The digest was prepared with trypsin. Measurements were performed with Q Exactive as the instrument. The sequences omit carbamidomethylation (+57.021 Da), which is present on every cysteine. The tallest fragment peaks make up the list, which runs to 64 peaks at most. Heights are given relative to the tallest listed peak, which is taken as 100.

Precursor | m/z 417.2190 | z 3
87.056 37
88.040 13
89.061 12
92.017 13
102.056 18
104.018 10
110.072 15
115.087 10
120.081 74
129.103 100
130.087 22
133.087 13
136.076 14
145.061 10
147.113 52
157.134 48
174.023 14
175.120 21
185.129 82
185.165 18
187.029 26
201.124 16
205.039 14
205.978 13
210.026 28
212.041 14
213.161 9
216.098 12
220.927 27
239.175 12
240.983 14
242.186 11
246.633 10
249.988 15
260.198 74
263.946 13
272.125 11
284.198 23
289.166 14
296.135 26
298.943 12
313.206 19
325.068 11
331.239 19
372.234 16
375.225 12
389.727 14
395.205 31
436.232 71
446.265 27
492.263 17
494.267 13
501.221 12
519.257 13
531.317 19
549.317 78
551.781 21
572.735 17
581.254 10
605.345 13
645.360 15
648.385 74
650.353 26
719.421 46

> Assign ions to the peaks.
87.056 [a1], 88.040 [immonium D], 102.056 [immonium E], 120.081 [immonium F], 129.103 [y1-H2O], 130.087 [y1-NH3], 147.113 [y1], 216.098 [a2], 242.186 [y2-H2O], 260.198 [y2], 375.225 [y3], 389.727 [y7^2+], 446.265 [y4], 650.353 [y6]

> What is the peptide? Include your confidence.
NEDIKGFADLK 0.99